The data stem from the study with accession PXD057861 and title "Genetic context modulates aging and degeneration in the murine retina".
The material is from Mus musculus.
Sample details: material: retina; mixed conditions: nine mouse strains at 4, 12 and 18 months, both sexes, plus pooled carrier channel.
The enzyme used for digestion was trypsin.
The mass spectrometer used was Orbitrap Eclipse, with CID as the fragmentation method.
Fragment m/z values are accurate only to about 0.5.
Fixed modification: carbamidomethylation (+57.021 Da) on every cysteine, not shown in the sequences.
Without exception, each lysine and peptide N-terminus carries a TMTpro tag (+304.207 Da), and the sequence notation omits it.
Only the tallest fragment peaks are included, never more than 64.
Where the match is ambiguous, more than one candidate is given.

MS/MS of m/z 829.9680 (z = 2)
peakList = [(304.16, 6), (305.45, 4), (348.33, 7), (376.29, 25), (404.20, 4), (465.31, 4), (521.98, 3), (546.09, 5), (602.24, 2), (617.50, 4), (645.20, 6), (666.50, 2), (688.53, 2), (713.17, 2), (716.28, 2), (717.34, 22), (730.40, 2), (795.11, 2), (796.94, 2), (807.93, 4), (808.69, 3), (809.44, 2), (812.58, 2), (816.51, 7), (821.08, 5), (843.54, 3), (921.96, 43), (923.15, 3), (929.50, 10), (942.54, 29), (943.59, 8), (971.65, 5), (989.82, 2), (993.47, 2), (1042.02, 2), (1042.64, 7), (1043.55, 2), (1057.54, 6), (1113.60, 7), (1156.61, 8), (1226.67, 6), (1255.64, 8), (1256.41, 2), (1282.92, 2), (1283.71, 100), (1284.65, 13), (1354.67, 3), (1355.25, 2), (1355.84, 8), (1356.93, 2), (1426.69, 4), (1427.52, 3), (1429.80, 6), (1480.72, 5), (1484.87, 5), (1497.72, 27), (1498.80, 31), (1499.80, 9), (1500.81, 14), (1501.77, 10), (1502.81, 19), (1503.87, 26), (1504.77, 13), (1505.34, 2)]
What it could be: {"APEDVILALEER": "99%"}
PTMs: only the fixed ones
Elemental formula: C67[13C]7H124N16[15N]2O24
Calculated monoisotopic mass: 1657.9211 Da
Matched intensity: 49%
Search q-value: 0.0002
From protein: RNA N(6)-adenosine-methyltransferase METTL16 (Mettl16, Q9CQG2)
Location: 398-409
Precursor neutral mass: 1657.921 Da
Peak identities: {"y11": 1283.71, "y8": 942.54, "b1": 376.29, "b4": 717.34, "y11 isotope": 1284.65, "b6": 929.50, "b10": 1355.84, "y8 isotope": 943.59, "b5": 816.51, "a1": 348.33, "b7": 1042.64, "b8": 1113.60, "y2": 304.16, "b9": 1226.67, "y9": 1057.54, "b11": 1484.87, "prec-H2O^2": 821.08, "y5": 617.50, "y7": 843.54, "b3": 602.24, "b10 isotope": 1356.93, "b7 isotope": 1043.55}